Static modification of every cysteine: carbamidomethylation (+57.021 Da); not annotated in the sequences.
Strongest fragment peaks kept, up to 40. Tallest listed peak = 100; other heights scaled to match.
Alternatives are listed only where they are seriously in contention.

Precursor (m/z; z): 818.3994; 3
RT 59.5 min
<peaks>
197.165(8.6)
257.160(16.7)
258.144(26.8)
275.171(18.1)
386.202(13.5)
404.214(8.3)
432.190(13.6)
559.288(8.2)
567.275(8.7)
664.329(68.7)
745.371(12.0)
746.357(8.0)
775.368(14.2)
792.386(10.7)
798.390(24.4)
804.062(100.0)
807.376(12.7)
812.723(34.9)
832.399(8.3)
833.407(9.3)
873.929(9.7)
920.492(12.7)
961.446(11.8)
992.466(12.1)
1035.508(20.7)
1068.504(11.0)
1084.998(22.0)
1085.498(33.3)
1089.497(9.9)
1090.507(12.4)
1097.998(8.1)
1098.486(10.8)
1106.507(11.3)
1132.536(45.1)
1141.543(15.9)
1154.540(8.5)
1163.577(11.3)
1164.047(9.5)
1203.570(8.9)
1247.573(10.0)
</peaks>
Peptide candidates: {"[Carbamyl]-KLGEMWSEQSAKDKQPYEQK": "75%", "KLGEMWSEQSAK[Carbamyl]DKQPYEQK": "25%"}
Source protein: High mobility group protein B2 (HMGB2, P26583)
Position in protein: 128-147
Species: Homo sapiens
Fragment annotation under the best match:
664.329	y5
1132.536	y19-H2O++
812.723	precursor-NH3+++
1085.498	y18++ isotope
258.144	y2-NH3
1084.998	y18++
1035.508	y8
275.171	y2
257.160	y2-H2O
1141.543	y19++
775.368	y6-NH3
386.202	y3-H2O
792.386	y6
833.407	y14++
567.275	y4
404.214	y3

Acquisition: The biological source of the sample is Homo sapiens. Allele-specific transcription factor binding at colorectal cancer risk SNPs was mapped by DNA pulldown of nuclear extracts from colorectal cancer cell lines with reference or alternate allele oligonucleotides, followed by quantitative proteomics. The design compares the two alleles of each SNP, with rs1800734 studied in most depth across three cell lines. The sample: strain: LoVo. Peptides were produced with trypsin as the protease. MS2 fragmentation method: HCD.